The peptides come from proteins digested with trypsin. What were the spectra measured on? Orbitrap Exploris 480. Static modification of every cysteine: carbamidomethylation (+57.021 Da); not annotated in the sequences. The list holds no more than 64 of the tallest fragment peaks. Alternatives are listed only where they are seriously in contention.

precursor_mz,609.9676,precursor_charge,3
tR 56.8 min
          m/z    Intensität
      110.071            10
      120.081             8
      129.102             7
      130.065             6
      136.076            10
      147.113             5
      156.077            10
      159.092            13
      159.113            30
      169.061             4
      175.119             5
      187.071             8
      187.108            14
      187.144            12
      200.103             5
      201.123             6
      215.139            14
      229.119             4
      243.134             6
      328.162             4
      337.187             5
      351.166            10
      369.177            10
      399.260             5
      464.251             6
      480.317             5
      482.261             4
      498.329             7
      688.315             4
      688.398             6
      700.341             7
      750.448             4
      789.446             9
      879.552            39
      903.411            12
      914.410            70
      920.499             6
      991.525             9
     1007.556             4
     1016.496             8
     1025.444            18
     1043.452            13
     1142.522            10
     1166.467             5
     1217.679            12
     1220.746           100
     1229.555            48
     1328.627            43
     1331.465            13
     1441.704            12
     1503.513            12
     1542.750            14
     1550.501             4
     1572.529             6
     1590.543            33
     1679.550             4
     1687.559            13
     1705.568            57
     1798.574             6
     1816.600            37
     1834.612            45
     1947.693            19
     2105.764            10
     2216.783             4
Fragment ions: 175.12 [y1 +R]; 688.32 [y5]; 914.41 [y7 +PE]; 1043.45 [y8 +E]; 1142.52 [y9 +V]; 1229.56 [y10 +S]; 1328.63 [y11 +V]; 1441.70 [y12 +L]; 1542.75 [y13 +T]; 187.07 [b2 +EG]; 1025.44 [y8-18]; 169.06 [b2-18]; 369.18 [b4-18]; 482.26 [b5-18]; 399.26 [int(LVSV)]; 110.07 [imm(H)]; 120.08 [imm(F)]
Sequences that fit:
- EGVTLVSVEPEHDFNR	99%
PTMs: none
Molecular formula: C79H122N22O28
Intensity explained: 30%
Bond coverage: 10 of 15
Neutral mass: 1826.881 Da